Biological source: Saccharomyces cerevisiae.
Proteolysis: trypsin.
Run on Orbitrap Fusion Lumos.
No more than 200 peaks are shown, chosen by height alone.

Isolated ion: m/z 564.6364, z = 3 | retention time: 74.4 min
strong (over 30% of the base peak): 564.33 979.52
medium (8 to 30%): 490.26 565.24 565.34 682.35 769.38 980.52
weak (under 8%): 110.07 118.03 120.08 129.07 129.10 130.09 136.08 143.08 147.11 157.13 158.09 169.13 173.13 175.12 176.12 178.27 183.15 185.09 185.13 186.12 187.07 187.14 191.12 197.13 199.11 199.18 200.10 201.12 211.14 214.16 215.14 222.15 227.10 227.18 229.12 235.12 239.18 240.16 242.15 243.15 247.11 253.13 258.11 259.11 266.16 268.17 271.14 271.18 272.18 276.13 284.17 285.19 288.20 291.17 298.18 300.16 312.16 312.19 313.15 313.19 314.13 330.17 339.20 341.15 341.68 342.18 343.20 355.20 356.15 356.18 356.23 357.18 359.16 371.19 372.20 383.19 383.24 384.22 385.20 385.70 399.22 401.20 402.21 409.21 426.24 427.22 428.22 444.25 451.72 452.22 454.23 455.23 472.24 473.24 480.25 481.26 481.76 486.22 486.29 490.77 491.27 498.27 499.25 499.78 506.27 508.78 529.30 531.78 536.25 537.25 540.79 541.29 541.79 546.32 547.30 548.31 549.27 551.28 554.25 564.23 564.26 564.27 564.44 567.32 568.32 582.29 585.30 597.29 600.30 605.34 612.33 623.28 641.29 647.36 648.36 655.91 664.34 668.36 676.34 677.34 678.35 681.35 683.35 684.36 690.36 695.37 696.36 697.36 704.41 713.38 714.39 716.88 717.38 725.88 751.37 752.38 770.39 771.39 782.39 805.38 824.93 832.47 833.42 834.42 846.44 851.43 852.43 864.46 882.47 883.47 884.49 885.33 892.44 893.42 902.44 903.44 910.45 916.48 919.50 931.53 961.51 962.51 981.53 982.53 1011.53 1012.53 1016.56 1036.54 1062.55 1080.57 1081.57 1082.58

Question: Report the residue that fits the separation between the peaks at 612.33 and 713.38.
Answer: The gap is 101.05, which matches threonine (T), residue mass 101.05.

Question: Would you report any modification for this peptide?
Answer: Nope.

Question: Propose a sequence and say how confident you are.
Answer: GAIAADLTPISPSDVHK (99%)

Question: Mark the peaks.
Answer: 110.07 -> H immonium | 129.07 -> b2 | 129.10 -> y1-H2O | 130.09 -> y1-NH3 | 143.08 -> int(AA) | 147.11 -> y1 | 157.13 -> int(AI-CO) | 173.13 -> int(IS-CO) | 183.15 -> int(PI-CO) | 185.09 -> int(SP) | 185.13 -> int(AI) | 187.07 -> int(AD) | 187.14 -> int(LT-CO) | 197.13 -> int(LT-H2O) | 199.11 -> int(TP) | 201.12 -> int(IS) | 211.14 -> int(PI) | 214.16 -> a3 | 215.14 -> int(LT) | 229.12 -> int(DL) | 242.15 -> b3 | 243.15 -> b3 isotope | 258.11 -> int(AAD) | 259.11 -> int(AAD) isotope | 266.16 -> y2-H2O | 284.17 -> y2 | 285.19 -> a4 | 298.18 -> int(PIS) | 300.16 -> int(ADL) | 312.16 -> int(DLT-H2O) | 312.19 -> int(LTP) | 313.19 -> b4 | 330.17 -> int(DLT) | 341.68 -> y6²⁺ | 342.18 -> y6²⁺ isotope | 356.23 -> a5 | 371.19 -> int(IAAD) | 372.20 -> int(IAAD) isotope | 383.24 -> y3 | 384.22 -> b5 | 385.20 -> y7²⁺ | 385.70 -> y7²⁺ isotope | 399.22 -> int(TPIS) | 401.20 -> int(ADLT) | 402.21 -> int(ADLT) isotope | 427.22 -> int(DLTP) | 481.26 -> y9-H2O²⁺ | 481.76 -> y9-H2O²⁺ isotope | 490.26 -> y9²⁺ | 490.77 -> y9²⁺ isotope | 491.27 -> y9²⁺ 2nd isotope | 498.27 -> y4 | 499.25 -> b6 | 531.78 -> y10-H2O²⁺ | 536.25 -> int(PSDVH) | 537.25 -> int(PSDVH) isotope | 540.79 -> y10²⁺ | 541.29 -> y10²⁺ isotope | 541.79 -> y10²⁺ 2nd isotope | 585.30 -> y5 | 597.29 -> int(PISPSD) | 612.33 -> b7 | 664.34 -> y6-H2O | 681.35 -> y13-H2O²⁺ | 682.35 -> y6 | 683.35 -> y6 isotope | 684.36 -> y6 2nd isotope | 690.36 -> y13²⁺ | 695.37 -> b8-H2O | 713.38 -> b8 | 714.39 -> b8 isotope | 716.88 -> y14-H2O²⁺ | 717.38 -> y14-H2O²⁺ isotope | 725.88 -> y14²⁺ | 751.37 -> y7-H2O | 752.38 -> y7-H2O isotope | 769.38 -> y7 | 770.39 -> y7 isotope | 771.39 -> y7 2nd isotope | 864.46 -> y8-H2O | 882.47 -> y8 | 883.47 -> y8 isotope | 961.51 -> y9-H2O | 962.51 -> y9-H2O isotope | 979.52 -> y9 | 980.52 -> y9 isotope | 981.53 -> y9 2nd isotope | 982.53 -> y9 3rd isotope | 1062.55 -> y10-H2O | 1080.57 -> y10 | 1081.57 -> y10 isotope | 1082.58 -> y10 2nd isotope

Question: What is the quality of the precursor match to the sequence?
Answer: -1.0 ppm, based on a calculated m/z of 564.6369.

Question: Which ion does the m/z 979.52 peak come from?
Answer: The peak at m/z 979.52 belongs to y9, i.e. the last 9 residues (PISPSDVHK), charge 1+.